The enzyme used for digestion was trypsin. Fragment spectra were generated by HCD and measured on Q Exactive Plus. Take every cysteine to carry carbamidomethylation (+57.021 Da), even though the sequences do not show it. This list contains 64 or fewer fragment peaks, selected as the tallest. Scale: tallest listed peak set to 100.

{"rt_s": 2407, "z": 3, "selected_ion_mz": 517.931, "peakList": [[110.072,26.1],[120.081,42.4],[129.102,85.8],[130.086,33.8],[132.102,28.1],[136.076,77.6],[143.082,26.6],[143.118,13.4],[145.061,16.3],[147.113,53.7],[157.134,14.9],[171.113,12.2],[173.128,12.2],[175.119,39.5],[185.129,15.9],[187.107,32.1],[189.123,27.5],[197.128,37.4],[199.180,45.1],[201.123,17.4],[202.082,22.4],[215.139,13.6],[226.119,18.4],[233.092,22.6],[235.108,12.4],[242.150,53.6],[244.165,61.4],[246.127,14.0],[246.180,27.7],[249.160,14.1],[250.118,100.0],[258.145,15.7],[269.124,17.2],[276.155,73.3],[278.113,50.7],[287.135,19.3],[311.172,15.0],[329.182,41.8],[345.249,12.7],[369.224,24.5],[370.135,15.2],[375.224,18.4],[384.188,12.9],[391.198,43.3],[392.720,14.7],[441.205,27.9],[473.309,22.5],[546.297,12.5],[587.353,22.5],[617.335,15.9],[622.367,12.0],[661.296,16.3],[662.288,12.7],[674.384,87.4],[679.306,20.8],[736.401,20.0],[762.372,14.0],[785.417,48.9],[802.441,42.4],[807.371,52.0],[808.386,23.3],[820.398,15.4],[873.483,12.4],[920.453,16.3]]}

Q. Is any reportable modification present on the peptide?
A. The answer is no.

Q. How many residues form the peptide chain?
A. A total of 15 residues.

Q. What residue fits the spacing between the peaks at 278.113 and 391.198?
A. A gap of 113.085 fits leucine or isoleucine (L/I), residue mass 113.084.

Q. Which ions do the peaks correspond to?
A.
129.102 y_1-H2O
130.086 y_1-NH3
136.076 imm. Y
147.113 y_1
173.128 y_3^2
246.180 y_2
250.118 a_2
269.124 int SAQ-H2O
278.113 b_2
287.135 int SAQ
329.182 y_7-NH3^2
345.249 y_3
391.198 b_3
392.720 y_8-H2O^2
473.309 y_5
587.353 y_6
661.296 b_6-H2O
674.384 y_7
679.306 b_6
785.417 y_8-NH3
802.441 y_8
873.483 y_9

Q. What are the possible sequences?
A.
- NYISNSAQSNGAVVK (near certain, 99%)

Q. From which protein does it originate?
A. Neurexin-1 (Nrxn1, Q9CS84), residues 1477 to 1491 (other genes whose proteins hold it: 2).

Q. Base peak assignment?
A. m/z 250.118 corresponds to a_2, i.e. the first 2 residues (NY), charge 1+, minus CO.

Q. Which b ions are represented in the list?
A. b2, b3 and b6.

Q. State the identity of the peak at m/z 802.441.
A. Peak m/z 802.441 -> y_8: the last 8 residues (QSNGAVVK), charge 1+.